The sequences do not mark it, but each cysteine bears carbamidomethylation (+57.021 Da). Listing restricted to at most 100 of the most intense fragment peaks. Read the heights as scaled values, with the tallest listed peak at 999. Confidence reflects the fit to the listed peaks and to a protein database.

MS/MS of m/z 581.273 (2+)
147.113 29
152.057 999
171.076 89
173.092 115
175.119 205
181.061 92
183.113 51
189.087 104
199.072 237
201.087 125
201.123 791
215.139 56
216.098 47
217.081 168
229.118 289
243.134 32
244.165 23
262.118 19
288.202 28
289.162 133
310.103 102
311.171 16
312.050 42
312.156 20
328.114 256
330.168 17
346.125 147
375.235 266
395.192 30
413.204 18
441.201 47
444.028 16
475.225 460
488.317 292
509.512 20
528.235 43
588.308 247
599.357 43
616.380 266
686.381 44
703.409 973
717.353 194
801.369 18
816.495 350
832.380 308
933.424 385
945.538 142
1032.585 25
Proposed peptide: DLTDQ[Deamidated]LGEGGR (confidence 0.99)
Modified residues: deamidation on Q5 | Elemental formula: C46H76N14O21 | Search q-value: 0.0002 | Measured neutral mass: 1160.531 Da | Order not fixed by the main ion series: D1-L2, G7-E8
Fragment ions: 175.12 (y(1)), 201.12 (a(2)), 229.12 (b(2)), 289.16 (y(3)), 312.16 (b(3)-H2O), 328.11 (int(TDQ[Deamidated]-H2O)), 330.17 (b(3)), 346.13 (int(TDQ[Deamidated])), 475.23 (y(5)), 588.31 (y(6)), 717.35 (y(7)), 832.38 (y(8)), 933.42 (y(9))

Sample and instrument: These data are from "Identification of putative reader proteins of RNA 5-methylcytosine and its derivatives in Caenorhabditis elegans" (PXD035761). The biological material was derived from Caenorhabditis elegans. Experimental condition: material: whole worm lysate, RNA bait pulldown; time: gravid adult; medium: NGM plates with E. coli HB101. Peptides were produced with trypsin as the protease. Spectra were acquired on Q Exactive. Charge deconvolution was applied to those fragments whose charge was readable.